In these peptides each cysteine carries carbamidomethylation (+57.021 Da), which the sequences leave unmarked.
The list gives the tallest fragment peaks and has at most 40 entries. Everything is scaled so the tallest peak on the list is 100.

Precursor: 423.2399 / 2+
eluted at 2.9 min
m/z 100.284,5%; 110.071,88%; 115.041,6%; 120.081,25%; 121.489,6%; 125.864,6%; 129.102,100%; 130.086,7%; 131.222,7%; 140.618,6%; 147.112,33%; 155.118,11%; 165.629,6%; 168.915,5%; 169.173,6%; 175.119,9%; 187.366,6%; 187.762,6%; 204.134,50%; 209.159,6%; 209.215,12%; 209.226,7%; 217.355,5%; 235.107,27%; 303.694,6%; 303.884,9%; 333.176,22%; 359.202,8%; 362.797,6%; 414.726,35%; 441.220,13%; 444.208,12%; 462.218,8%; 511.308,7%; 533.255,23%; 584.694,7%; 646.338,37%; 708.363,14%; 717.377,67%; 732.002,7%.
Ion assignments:
| m/z | ion |
|---|---|
| 129.10 | y1-H2O |
| 130.09 | y1-NH3 |
| 147.11 | y1 |
| 204.13 | y2 |
| 333.18 | y3 |
| 414.73 | precursor-NH3++ |
| 444.21 | y4-H2O |
| 462.22 | y4 |
| 533.26 | y5 |
| 646.34 | y6 |
| 717.38 | y7 |
Potential peptides: {"KALAEEGK": "99%"}
Modifications: none | Molecular formula: C36H64N10O13 | Error: -0.2 ppm | Explained intensity: 54% | Bond coverage: 7 of 7 | Source protein: Titin (TTN, Q8WZ42) | Neutral mass: 844.465 Da

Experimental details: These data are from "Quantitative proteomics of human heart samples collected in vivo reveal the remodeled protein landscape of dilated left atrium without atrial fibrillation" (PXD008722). The sample under study is from Homo sapiens. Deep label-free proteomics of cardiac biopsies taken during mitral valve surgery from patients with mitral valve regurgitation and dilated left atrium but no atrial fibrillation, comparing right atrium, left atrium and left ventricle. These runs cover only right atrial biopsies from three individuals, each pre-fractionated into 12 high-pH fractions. Sample conditions: material: right atrium biopsy; clinical group: mitral valve regurgitation; fraction: 12. The digesting enzyme was trypsin. MS instrument: Q Exactive | fragmentation: HCD.